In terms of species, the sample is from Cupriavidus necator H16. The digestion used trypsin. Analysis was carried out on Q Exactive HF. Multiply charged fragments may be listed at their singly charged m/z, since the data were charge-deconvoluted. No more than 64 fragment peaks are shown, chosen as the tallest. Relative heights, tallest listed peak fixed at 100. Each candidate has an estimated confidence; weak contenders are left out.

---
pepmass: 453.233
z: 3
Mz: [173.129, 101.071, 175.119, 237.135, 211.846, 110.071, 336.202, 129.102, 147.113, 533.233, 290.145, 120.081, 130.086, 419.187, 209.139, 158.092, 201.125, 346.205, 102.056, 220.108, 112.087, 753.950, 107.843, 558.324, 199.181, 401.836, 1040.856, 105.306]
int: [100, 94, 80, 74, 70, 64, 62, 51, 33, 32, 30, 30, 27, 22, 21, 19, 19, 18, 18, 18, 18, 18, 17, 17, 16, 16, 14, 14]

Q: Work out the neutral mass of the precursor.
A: In daltons, 1356.677, from (m/z − 1.00728) × 3.

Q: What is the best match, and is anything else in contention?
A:
1. VHVFLTQNEDR, almost certain

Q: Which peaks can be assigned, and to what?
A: 175.119 = y1, 290.145 = y2, 419.187 = y3, 533.233 = y4, 237.135 = b2, 336.202 = b3, 158.092 = y1-NH3, 209.139 = a2, 101.071 = immonium Q, 102.056 = immonium E, 110.071 = immonium H, 112.087 = immonium R-NH3, 120.081 = immonium F